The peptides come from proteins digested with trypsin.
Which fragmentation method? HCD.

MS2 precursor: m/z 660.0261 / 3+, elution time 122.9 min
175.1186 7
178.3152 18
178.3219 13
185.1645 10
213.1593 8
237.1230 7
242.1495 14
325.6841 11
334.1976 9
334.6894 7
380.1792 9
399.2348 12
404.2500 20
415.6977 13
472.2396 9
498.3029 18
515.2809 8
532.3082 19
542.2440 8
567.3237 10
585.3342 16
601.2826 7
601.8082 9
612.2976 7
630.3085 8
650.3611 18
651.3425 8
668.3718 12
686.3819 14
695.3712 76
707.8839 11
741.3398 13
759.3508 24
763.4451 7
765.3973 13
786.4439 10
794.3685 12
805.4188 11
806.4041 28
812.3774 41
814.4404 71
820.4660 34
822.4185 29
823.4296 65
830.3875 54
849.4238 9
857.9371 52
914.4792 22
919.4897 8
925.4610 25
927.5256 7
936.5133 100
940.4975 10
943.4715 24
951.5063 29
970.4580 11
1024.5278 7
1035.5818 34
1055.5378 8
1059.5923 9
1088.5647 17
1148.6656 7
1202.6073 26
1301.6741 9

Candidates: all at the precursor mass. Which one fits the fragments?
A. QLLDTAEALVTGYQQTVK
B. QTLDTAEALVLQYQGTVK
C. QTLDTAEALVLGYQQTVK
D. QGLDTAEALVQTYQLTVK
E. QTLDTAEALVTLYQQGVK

B; QTLDTAEALVLQYQGTVK. Ion types: b and y; matched: 2 for A, 11 for B, 8 for C, 0 for D and 7 for E.

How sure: 90%
Marked peaks: 936.5133 y8, 695.3712 y6, 823.4296 y7, 830.3875 b8, 812.3774 b8-H2O, 1035.5818 y9, 806.4041 y7-NH3, 925.4610 b9-H2O, 943.4715 b9, 759.3508 b7, 404.2500 y4, 532.3082 y5, 242.1495 internal LQ, 741.3398 b7-H2O, 805.4188 y7-H2O, 185.1645 internal LV-CO, 630.3085 b6, 213.1593 internal LV, 542.2440 b5-NH3, 515.2809 y5-NH3, 919.4897 y8-NH3, 1148.6656 y10, 1024.5278 b10-H2O, 612.2976 b6-H2O